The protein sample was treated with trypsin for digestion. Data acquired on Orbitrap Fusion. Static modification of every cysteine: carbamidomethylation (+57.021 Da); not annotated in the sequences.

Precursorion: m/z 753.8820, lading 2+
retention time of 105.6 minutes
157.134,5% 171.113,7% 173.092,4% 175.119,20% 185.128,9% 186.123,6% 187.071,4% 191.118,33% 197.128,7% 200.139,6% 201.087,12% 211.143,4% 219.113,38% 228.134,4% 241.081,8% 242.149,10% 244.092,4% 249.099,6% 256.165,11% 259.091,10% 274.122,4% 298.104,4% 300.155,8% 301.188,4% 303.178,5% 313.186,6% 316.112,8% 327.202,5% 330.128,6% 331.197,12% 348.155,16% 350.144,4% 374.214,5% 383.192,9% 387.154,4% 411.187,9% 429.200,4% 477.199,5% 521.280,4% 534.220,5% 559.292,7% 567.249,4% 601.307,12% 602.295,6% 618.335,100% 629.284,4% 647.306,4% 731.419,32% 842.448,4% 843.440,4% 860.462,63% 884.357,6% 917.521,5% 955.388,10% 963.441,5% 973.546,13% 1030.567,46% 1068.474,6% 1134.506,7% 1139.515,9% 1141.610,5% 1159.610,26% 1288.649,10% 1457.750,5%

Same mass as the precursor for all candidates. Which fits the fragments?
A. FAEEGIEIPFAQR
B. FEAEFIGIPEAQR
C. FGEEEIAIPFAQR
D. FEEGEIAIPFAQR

The answer is FAEEGIEIPFAQR, option A.

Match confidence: near certain, 99%
Fragment annotation:
171.113 → GI internal
173.092 → AE-CO internal
175.119 → y1
187.071 → EG internal
191.118 → a2
201.087 → AE internal
211.143 → IP internal
219.113 → b2
241.081 → EE-H2O internal
259.091 → EE internal
298.104 → EEG-H2O internal
300.155 → EGI internal
303.178 → y2
316.112 → EEG internal
330.128 → AEE internal
348.155 → b3
374.214 → y3
387.154 → AEEG internal
429.200 → EEGI internal
477.199 → b4
521.280 → y4
534.220 → b5
601.307 → y5-NH3
618.335 → y5
647.306 → b6
731.419 → y6
842.448 → y7-H2O
843.440 → y7-NH3
860.462 → y7
973.546 → y8
1030.567 → y9
1159.610 → y10
1288.649 → y11
Another precursor seems to contribute: ALAIALAMGEGYGDR, charge 2, m/z 754.38; its peaks: b2 185.128, b3 256.165, y5 567.249, y8 884.357, y9 955.388, y10 1068.474, y11 1139.515